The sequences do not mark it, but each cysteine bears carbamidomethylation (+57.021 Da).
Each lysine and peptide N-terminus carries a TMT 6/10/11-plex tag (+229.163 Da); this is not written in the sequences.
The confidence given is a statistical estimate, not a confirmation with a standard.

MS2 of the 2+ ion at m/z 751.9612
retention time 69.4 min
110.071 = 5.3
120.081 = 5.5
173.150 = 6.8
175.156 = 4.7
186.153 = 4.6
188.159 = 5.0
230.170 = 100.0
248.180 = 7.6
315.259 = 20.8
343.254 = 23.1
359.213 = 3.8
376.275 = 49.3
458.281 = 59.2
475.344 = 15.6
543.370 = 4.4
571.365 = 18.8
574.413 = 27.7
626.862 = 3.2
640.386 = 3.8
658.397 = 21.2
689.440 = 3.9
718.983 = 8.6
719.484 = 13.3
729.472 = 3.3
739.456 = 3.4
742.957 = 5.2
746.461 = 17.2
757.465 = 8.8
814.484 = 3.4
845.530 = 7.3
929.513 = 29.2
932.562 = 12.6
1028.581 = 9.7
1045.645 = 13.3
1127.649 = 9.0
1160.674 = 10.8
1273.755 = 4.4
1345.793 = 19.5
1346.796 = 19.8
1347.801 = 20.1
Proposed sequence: IDLSVGDVVK (99%)
Formula: C62[13C]8H121N13[15N]2O20 | Share of listed intensity explained: 78% | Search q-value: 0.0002 | Organism: Oreochromis niloticus | Precursor neutral mass: 1501.908 Da | Stretches of unproven order: none
Fragment matches:
ion	m/z
tag ion	230.17
a1	315.26
b1	343.25
y1	376.28
b2	458.28
y2	475.34
a3	543.37
b3	571.37
y3	574.41
b4-H2O	640.39
b4	658.40
y4	689.44
a5	729.47
b5-H2O	739.46
precursor-H2O++	742.96
y5	746.46
b5	757.47
b6	814.48
y6	845.53
b7	929.51
y7	932.56
b8	1028.58
y8	1045.65
b9	1127.65
y9	1160.67

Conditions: Sample species: Oreochromis niloticus niloticus. Sample details: fraction: 10. The peptides come from proteins digested with trypsin. Note that the data were acquired on Q Exactive with HCD fragmentation.